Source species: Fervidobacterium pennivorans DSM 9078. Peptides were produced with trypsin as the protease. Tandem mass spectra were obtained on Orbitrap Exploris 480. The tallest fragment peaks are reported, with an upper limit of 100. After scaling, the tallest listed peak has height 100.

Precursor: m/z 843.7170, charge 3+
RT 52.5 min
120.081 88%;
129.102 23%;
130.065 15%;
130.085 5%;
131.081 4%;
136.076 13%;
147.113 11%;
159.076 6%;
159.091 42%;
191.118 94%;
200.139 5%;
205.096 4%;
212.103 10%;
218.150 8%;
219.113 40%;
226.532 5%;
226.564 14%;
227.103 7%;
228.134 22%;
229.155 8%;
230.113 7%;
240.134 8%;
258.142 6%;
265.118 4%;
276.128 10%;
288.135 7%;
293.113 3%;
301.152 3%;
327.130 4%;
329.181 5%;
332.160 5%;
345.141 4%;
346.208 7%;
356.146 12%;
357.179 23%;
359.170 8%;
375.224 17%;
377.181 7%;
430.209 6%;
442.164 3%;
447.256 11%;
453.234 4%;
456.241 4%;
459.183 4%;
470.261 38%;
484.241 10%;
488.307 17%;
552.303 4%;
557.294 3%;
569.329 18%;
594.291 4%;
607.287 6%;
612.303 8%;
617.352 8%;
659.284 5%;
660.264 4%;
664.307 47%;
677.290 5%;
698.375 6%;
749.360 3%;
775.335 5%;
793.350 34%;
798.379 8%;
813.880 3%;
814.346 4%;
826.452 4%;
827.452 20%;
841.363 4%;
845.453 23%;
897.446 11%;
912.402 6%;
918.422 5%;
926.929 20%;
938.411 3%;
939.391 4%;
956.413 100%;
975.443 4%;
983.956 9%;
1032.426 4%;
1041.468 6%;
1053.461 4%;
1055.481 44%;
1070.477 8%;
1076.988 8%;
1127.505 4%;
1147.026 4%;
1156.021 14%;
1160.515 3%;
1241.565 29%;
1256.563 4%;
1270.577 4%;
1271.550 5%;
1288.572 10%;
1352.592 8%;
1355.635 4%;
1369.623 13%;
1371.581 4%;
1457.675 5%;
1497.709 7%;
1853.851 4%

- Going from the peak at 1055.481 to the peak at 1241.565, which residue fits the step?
  That is a gap of 186.084, so it matches tryptophan (W) (residue mass 186.079).

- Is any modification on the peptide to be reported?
  Yes, the peptide is modified: carbamidomethylation on C18.

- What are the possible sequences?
  AFGTADNPEEKQWVYEGC[+57.0215]TQAK
Confidence: 0.99
Runners-up: none

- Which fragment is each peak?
  147.113 -> y1; 218.150 -> y2; 346.208 -> y3; 447.256 -> y4; 607.287 -> y5; 664.307 -> y6; 793.350 -> y7; 956.413 -> y8; 1055.481 -> y9; 1241.565 -> y10; 1369.623 -> y11; 1497.709 -> y12; 749.360 -> y12(2+); 813.880 -> y13(2+); 926.929 -> y15(2+); 983.956 -> y16(2+); 1041.468 -> y17(2+); 1076.988 -> y18(2+); 1127.505 -> y19(2+); 1156.021 -> y20(2+); 219.113 -> b2; 377.181 -> b4; 677.290 -> b7; 1032.426 -> b10; 1160.515 -> b11; 1288.572 -> b12; 129.102 -> y1-18; 130.085 -> y1-17; 200.139 -> y2-18; 329.181 -> y3-17; 775.335 -> y7-18; 938.411 -> y8-18; 939.391 -> y8-17; 1352.592 -> y11-17; 918.422 -> y15-17(2+); 975.443 -> y16-17(2+); 359.170 -> b4-18; 430.209 -> b5-18; 659.284 -> b7-18; 660.264 -> b7-17; 1270.577 -> b12-18; 1271.550 -> b12-17; 191.118 -> a2; 131.081 -> int(GT-28); 159.076 -> int(GT); 205.096 -> int(FG); 212.103 -> int(NP); 227.103 -> int(PE); 230.113 -> int(TQ); 265.118 -> int(YE-28); 293.113 -> int(YE); 301.152 -> int(TQA); 327.130 -> int(DNP); 345.141 -> int(GTAD); 356.146 -> int(PEE); 484.241 -> int(PEEK); 798.379 -> int(PEEKQW); 120.081 -> F immonium; 136.076 -> Y immonium; 159.091 -> W immonium

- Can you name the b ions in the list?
  b2, b4, b7, b10, b11 and b12.